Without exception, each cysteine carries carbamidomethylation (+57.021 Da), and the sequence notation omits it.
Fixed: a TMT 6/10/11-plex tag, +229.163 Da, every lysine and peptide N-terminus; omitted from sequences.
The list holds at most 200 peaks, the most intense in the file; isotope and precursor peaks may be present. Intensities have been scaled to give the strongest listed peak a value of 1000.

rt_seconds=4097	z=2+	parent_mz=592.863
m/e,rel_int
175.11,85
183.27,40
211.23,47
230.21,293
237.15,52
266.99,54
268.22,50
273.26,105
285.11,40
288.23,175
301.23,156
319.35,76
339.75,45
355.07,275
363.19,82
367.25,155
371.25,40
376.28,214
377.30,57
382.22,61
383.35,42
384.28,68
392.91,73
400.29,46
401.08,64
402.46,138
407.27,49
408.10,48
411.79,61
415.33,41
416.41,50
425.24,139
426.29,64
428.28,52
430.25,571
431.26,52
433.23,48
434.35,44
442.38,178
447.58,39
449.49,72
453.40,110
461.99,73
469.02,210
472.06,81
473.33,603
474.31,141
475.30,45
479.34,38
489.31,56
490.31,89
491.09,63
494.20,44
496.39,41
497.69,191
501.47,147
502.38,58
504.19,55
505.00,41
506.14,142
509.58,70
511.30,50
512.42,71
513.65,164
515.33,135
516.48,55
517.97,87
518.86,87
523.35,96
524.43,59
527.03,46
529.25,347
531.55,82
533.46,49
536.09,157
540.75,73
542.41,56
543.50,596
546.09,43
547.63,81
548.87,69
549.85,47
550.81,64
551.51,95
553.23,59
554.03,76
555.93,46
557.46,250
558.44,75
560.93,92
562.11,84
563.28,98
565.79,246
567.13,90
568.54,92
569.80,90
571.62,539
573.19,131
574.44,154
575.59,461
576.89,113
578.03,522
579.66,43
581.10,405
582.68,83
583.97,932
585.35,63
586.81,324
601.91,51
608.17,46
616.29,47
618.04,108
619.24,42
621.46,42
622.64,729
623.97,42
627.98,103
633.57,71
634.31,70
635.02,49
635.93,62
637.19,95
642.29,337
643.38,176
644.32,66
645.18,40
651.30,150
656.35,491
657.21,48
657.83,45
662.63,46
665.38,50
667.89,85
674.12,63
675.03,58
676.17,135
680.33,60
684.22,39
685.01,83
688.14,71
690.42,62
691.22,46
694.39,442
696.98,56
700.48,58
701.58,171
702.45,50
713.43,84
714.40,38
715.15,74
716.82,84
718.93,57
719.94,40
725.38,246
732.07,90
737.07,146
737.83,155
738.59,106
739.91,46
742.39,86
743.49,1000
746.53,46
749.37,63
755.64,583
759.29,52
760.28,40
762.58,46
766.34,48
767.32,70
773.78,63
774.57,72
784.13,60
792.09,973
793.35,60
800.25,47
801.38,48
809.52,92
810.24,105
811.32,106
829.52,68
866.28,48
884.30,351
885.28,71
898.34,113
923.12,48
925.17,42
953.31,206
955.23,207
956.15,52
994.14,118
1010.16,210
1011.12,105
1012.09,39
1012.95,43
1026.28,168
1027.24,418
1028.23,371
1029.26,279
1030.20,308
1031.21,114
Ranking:
  AEILSPLGR - very high, 99%
PTMs: only the fixed ones; Formula: C50[13C]4H94N13[15N]O15; Calculated mass: 1183.7128 Da; Share of listed intensity explained: 24%; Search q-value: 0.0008; Observed mass: 1183.711 Da
Fragment annotation: 175.11 [y1], 273.26 [a1], 301.23 [b1], 430.25 [b2], 431.26 [b2 iso1], 442.38 [y4], 515.33 [a3], 529.25 [y5], 543.50 [b3], 583.97 [p-H2O++], 642.29 [y6], 643.38 [y6 iso1], 656.35 [b4], 657.21 [b4 iso1], 725.38 [b5-H2O], 743.49 [b5], 755.64 [y7], 884.30 [y8], 885.28 [y8 iso1]

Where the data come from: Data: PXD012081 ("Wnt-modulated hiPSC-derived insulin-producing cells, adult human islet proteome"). Taxonomy: Homo sapiens. Recorded for this sample: run type: fraction series; material: hiPSC-derived pancreatic endocrine cells and adult pancreatic islets (mixed in TMT pool); extract: basic pH reversed-phase peptide fraction. Enzyme: trypsin. Acquired on Orbitrap Fusion with CID. Fragments were measured at unit resolution, so match them within 0.5 m/z.